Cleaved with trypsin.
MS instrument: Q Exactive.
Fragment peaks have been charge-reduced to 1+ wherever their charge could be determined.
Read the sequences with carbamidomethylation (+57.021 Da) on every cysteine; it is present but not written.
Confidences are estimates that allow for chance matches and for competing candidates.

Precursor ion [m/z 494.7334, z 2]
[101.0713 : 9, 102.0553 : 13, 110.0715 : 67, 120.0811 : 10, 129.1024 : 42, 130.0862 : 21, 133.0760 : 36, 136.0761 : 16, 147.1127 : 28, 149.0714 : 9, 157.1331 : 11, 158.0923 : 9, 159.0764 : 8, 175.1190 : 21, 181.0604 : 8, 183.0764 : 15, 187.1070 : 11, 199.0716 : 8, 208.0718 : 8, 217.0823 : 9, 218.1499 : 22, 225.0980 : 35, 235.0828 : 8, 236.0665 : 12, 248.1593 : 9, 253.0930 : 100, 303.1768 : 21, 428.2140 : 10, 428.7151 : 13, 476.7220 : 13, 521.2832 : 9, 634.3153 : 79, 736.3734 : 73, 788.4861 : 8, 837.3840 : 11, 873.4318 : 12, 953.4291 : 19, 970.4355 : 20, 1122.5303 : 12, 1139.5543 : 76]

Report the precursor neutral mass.
Neutral mass: 987.452 Da; formula: (m/z − 1.00728) × 2.

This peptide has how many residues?
A total of 8 residues.

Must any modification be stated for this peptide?
No.

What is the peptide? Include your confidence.
DHTNAQFR
Probability correct: 99%

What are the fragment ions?
253.0930 -> b2 | 736.3734 -> y6 | 110.0715 -> imm(H) | 225.0980 -> a2 | 175.1190 -> y1 | 873.4318 -> y7 | 120.0811 -> imm(F) | 428.2140 -> y7-H2O++ | 158.0923 -> y1-NH3 | 101.0713 -> imm(Q) | 521.2832 -> y4 | 235.0828 -> b2-H2O

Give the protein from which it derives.
NADH dehydrogenase [ubiquinone] iron-sulfur protein 3, mitochondrial (ndufs3, Q566S4), residues 95 to 102.

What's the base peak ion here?
m/z 253.0930 = b2; the first 2 residues (DH), charge 1+.